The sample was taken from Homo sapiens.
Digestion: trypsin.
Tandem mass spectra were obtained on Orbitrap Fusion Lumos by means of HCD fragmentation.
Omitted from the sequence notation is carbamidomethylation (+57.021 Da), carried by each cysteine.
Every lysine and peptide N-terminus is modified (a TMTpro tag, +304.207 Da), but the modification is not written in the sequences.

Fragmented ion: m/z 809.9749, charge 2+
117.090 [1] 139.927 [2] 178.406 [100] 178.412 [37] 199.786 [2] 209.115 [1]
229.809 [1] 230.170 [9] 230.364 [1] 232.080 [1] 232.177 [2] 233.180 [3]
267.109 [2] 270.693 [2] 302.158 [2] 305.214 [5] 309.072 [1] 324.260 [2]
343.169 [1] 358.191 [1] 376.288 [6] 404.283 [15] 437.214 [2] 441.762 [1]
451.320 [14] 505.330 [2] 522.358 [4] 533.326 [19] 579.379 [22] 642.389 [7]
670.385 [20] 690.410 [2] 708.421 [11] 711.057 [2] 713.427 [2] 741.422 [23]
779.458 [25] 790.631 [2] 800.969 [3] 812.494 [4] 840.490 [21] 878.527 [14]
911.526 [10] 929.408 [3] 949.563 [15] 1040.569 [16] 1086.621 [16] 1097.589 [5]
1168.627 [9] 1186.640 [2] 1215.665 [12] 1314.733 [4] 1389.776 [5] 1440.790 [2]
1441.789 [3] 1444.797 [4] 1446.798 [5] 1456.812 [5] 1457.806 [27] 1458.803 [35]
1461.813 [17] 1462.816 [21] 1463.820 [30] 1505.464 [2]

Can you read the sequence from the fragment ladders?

The 2+ precursor at m/z 809.9749 corresponds to a neutral mass of 1617.935 Da.

y ions: C-terminus first, starting mass water plus a proton (19.018):
y1 451.320: +432.302 = K(+304.21)
y2 522.358: +71.038 = A
y3 579.379: +57.021 = G
y4 708.421: +129.042 = E
y5 779.458: +71.037 = A
y6 878.527: +99.069 = V
y7 949.563: +71.036 = A
y8 1086.621: +137.058 = H
y9 1215.665: +129.044 = E
From the last y ion to the whole peptide (MH+): 403.28 = V with the terminal +304.21

b series read N-terminus first; origin at a proton (1.007):
b1 404.283: +403.276 = V with the terminal +304.21
b2 533.326: +129.043 = E
b3 670.385: +137.059 = H
b4 741.422: +71.037 = A
b5 840.490: +99.068 = V
b6 911.526: +71.036 = A
b7 1040.569: +129.043 = E
b8 1097.589: +57.020 = G
b9 1168.627: +71.038 = A
Difference between MH+ less water and the last b ion: 432.30 = K(+304.21)

The peptide comes out as VEHAVAEGAK, calculated mass 1617.934 Da.

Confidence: firm
Fragment assignments:
- 779.458: y5
- 741.422: b4
- 579.379: y3
- 840.490: b5
- 670.385: b3
- 533.326: b2
- 1040.569: b7
- 1086.621: y8
- 404.283: b1
- 949.563: y7
- 878.527: y6
- 451.320: y1
- 1215.665: y9
- 708.421: y4
- 911.526: b6
- 1168.627: b9
- 642.389: a3
- 376.288: a1
- 305.214: cleaved tag
- 1097.589: b8
- 522.358: y2
- 812.494: a5
- 800.969: precursor-H2O++
- 713.427: a4
- 690.410: y4-H2O
- 505.330: a2
- 437.214: int EHAV
- 267.109: int EH